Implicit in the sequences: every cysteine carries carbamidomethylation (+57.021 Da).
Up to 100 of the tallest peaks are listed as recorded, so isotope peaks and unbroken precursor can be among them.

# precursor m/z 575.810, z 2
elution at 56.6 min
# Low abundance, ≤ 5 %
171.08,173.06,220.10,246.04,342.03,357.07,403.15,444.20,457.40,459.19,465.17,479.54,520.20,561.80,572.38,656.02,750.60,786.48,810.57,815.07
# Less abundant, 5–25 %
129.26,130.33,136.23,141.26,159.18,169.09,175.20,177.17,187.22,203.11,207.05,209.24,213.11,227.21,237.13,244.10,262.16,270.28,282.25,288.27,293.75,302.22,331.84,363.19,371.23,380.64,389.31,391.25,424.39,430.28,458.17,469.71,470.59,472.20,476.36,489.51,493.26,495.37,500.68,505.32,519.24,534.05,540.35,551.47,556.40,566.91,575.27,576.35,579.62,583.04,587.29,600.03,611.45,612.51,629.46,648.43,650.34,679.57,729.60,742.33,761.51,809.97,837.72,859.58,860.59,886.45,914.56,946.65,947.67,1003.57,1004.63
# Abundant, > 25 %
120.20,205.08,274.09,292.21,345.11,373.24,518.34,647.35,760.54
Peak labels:
| m/z | ion |
|---|---|
| 175.20 | y1 |
| 288.27 | y2 |
| 389.31 | y3 |
| 518.34 | y4 |
| 647.35 | y5 |
| 760.54 | y6 |
| 859.58 | y7 |
| 946.65 | y8 |
| 1003.57 | y9 |
| 205.08 | b2 |
| 292.21 | b3 |
| 391.25 | b4 |
| 270.28 | y2-H2O |
| 187.22 | b2-H2O |
| 274.09 | b3-H2O |
| 373.24 | b4-H2O |
| 177.17 | a2 |
| 363.19 | a4 |
| 476.36 | a5 |
| 566.91 | precursor-H2O^2 |
| 519.24 | y4 13C |
| 648.43 | y5 13C |
| 761.51 | y6 13C |
| 860.59 | y7 13C |
| 947.67 | y8 13C |
| 1004.63 | y9 13C |
Possible identities:
  FGSVIEETLR (0.99)
PTMs: none | Theoretical neutral mass: 1149.6030 Da | Share of listed intensity explained: 51% | Bonds covered: 9 of 9 | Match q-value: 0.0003 | Measured neutral mass: 1149.605 Da | Order taken from the database: none

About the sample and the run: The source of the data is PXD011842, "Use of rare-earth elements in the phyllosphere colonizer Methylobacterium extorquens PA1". The sample was sourced from Methylorubrum extorquens PA1. Experimental condition: strain: PA1; material: bacterial cells. Digestion was done with trypsin. The peptide ions were fragmented by HCD; the mass spectrometer was Orbitrap Fusion. Expect fragment mass errors of up to 0.5 m/z.